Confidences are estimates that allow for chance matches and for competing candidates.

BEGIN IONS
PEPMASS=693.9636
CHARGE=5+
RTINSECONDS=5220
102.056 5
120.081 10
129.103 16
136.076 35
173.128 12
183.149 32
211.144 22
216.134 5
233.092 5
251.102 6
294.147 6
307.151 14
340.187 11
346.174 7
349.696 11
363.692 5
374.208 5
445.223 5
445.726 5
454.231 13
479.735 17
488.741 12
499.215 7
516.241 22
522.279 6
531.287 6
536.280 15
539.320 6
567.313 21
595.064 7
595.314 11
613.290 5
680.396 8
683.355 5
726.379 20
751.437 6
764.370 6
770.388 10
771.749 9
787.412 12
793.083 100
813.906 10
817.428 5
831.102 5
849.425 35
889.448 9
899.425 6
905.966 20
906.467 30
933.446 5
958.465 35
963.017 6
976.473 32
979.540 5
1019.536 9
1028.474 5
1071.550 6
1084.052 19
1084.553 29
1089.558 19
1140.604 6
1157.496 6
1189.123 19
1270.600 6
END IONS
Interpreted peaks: y5 683.36 | y6 +S 770.39 | y7 +E 899.43 | y8 +E 1028.47 | y10 +LE 1270.60 | y12^2 +EK 764.37 | y13^2 +V 813.91 | y14^2 +A 849.43 | y15^2 +L 905.97 | y17^2 +NI 1019.54 | y18^2 +E 1084.05 | y19^2 +I 1140.60 | y20^2 +P 1189.12 | y20^3 793.08 | b2 +SK 216.13 | b5 +GDQ 516.24 | b6 +P 613.29 | b6^2 307.15 | b7 +L 726.38 | b7^2 363.69 | b8 +Y 889.45 | b8^2 445.22 | b9 +S 976.47 | b9^2 488.74 | b10 +I 1089.56 | y14-64^2 817.43 | b5-17 499.22 | b9-18 958.47 | b9-18^2 479.74 | b10-18 1071.55 | internal PL-28 183.15 | internal PL 211.14 | internal YS-18 233.09 | internal YS 251.10 | internal PIE 340.19 | internal PLY 374.21 | internal DQPL 454.23 | internal PIENI 567.31 | internal PIENIL 680.40 | imm. E 102.06 | imm. F 120.08 | imm. Y 136.08 | b8^2 iso1 445.73 | y15^2 iso1 906.47 | y18^2 iso1 1084.55
Ranked matches:
1. SKGDQPLYSIPIENILAVEKLEEESFKM(+15.99)KN | 99%
Formula: C154H249N37O51S | Monoisotopic mass: 3464.7749 Da | Protein: Ras GTPase-activating protein 3 (RASA3, Q14644) | Precursor neutral mass: 3464.782 Da | Stretches of unproven order: S1-K2, G3-Q5, N14-I15, E19-K20, L21-E22, F26-N30

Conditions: Sampled organism(s): Homo sapiens. The sample: strain: Jurkat; extract: K-GG peptide immunoprecipitation; method: SILAC triple labelling (light/medium/heavy), basic reversed-phase fractionation; fraction: basic reversed-phase fraction 6. Dissociation method: HCD.